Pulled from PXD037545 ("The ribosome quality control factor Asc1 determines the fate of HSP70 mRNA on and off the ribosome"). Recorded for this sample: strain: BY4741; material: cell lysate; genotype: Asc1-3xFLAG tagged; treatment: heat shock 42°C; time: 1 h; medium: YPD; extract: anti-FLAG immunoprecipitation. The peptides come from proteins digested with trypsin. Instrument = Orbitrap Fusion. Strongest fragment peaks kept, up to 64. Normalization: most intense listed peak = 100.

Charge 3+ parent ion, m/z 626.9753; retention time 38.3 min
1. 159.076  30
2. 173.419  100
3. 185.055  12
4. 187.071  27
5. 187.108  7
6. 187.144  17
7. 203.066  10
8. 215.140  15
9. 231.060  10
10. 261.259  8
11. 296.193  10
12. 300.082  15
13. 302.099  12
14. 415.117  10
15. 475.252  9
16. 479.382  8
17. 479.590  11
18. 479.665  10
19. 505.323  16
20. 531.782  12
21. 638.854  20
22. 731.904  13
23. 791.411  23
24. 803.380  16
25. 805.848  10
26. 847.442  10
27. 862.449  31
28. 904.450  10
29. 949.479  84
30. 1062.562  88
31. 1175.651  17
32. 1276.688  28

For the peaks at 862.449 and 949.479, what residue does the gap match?
The difference is 87.030, which corresponds to serine (S), residue mass 87.032.

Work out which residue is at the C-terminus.
Lysine, K.

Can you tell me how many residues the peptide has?
18 residues long.

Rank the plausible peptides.
ADDDSVTIISAGNDKMVK
Conf.: 99%
Could also be: none

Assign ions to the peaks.
y4 505.323, y7 791.411, y8 862.449, y9 949.479, y10 1062.562, y10²⁺ 531.782, y11 1175.651, y12 1276.688, y12²⁺ 638.854, y14²⁺ 731.904, y17²⁺ 904.450, b2 187.071, b3 302.099, a2 159.076, DS-H2O internal 185.055, SV internal 187.108, TI-CO internal 187.144, DS internal 203.066, TI internal 215.140, DD internal 231.060

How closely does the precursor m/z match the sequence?
The calculated m/z comes out at 626.9753, for an error of 0.0 ppm.